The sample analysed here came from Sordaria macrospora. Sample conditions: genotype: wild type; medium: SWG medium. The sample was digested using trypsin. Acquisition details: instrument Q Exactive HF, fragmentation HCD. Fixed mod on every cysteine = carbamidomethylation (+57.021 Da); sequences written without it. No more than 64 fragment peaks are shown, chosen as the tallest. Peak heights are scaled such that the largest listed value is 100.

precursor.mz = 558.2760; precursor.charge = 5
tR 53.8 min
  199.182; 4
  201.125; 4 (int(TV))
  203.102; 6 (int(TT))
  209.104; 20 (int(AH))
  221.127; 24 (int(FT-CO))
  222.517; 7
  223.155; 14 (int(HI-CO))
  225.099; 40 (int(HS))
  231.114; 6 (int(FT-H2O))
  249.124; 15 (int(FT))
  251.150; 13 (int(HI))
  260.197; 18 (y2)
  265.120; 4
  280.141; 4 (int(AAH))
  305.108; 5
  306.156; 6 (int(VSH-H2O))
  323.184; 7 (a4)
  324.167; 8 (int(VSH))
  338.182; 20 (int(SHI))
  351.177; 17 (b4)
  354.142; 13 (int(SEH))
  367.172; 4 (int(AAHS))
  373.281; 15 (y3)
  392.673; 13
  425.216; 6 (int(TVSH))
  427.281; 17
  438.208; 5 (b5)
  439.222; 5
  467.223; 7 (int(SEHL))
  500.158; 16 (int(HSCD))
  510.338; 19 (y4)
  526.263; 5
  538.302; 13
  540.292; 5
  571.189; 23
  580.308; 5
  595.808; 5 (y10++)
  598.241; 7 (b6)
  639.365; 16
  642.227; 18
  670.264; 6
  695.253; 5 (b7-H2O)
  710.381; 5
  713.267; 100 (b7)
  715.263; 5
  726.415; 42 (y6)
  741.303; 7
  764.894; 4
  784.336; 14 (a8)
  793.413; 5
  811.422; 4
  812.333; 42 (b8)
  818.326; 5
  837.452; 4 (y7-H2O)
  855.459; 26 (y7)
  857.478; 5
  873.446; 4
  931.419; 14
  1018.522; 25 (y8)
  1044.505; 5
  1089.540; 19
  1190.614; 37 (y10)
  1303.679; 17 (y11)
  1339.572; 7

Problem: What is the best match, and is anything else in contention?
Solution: AAAHSCDVFTTVSHITAYESEHLLK
Assignment confidence: 0.99

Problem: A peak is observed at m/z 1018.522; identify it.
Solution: The ion observed at m/z 1018.522 is y8. It represents the last 8 residues (YESEHLLK), charge 1+.

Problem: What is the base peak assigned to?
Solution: The ion at m/z 713.267 is b7, corresponding to the first 7 residues (AAAHSCD), charge 1+.

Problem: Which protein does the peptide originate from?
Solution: Glycogen [starch] synthase (SMACR_06646, A0A8S8ZZL8), residues 233 to 257.